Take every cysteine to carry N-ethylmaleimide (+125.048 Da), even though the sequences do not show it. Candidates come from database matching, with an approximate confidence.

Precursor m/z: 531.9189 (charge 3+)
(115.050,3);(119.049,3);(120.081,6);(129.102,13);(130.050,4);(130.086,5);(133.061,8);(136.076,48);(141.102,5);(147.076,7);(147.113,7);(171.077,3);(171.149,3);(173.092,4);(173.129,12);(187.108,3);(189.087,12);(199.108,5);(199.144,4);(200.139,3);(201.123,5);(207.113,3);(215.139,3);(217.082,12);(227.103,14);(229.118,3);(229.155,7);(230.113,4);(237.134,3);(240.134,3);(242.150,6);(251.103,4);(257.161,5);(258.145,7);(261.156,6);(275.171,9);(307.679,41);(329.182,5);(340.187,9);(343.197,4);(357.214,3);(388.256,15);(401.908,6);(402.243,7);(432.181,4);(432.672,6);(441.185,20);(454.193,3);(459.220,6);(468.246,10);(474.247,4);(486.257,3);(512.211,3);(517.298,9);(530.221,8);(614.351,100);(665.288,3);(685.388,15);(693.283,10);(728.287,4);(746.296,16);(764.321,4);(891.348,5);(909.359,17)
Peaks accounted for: y5+ 614.351, immonium Y 136.076, y5++ 307.679, b7+ 909.359, b6+ 746.296, y3+ 388.256, y6+ 685.388, int PE 227.103, y1-H2O+ 129.102, a2+ 189.087, b2+ 217.082, int PELQ 468.246, int PEL 340.187, y4+ 517.298, y2+ 275.171, b9-H2O++ 530.221, y2-NH3+ 258.145, y1+ 147.113, int LQ 242.150, b3+ 459.220, b7-H2O+ 891.348, y2-H2O+ 257.161, int PE-CO 199.108, y1-NH3+ 130.086, b6-H2O+ 728.287, y6++ 343.197, b3++ 230.113
Leading candidate: SEK[GG]GDDYAPELQK
Est. probability: 0.99
PTMs: a diglycine remnant of ubiquitin on K3; Precursor error: +1.9 ppm; Bonds covered: 9 of 12; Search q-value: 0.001; Protein match: UV excision repair protein RAD23 (rad-23, Q23451); Location: 34-46; Peptide ends: one end was not made by the enzyme

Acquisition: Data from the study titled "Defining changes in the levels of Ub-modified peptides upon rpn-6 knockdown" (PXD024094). The sample material stems from Caenorhabditis elegans. The sample: material: whole worms; genotype: wild type; time: day 5 of adulthood; extract: diGly (K-ε-GG) peptide enrichment; treatment: rpn-6 RNAi. The digest was prepared with trypsin. Instrument: Q Exactive HF; fragmentation: HCD.